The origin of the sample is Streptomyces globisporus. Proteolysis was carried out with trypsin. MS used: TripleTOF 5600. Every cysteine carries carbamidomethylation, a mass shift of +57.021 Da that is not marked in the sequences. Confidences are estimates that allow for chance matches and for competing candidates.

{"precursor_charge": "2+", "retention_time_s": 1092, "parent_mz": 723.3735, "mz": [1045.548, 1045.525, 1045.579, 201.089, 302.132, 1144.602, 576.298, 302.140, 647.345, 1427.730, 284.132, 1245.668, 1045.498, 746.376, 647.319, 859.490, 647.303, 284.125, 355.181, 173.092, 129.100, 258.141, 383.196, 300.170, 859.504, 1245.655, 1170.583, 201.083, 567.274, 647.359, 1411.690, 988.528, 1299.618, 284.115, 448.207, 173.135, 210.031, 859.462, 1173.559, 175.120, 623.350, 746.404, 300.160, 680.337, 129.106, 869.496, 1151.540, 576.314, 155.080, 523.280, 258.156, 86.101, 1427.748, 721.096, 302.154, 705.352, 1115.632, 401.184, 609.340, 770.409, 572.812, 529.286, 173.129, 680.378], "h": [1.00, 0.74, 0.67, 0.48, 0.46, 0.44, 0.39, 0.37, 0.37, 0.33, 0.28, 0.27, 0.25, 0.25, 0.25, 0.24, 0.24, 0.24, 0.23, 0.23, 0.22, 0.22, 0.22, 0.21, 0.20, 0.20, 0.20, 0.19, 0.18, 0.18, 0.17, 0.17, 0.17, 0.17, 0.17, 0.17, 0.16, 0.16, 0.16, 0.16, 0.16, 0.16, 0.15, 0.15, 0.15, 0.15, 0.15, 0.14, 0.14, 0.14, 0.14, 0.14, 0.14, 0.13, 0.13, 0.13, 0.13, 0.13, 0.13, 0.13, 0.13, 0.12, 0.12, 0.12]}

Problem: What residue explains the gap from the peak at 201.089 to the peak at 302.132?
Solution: Gap: 101.043 | Match: threonine (T) | Residue mass: 101.048

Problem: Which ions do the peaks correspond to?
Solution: 173.092: a2 | 201.089: b2 | 258.141: y2-H2O | 284.125: b3-H2O | 302.132: b3 | 383.196: b4-H2O | 448.207: y4 | 523.280: y10 2+ | 572.812: y11 2+ | 576.298: y5 | 623.350: y12 2+ | 647.345: y6 | 746.404: y7 | 859.490: y8 | 988.528: y9 | 1045.548: y10 | 1144.602: y11 | 1170.583: b12 | 1245.668: y12 | 1299.618: b13

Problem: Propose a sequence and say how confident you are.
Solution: AETVGEIVAKGDEK
Match confidence: 0.99
Not ruled out: none close

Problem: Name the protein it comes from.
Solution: DNA-binding protein HU 1 (D3105_07980, A0A2U8NRJ8), residues 29 to 42.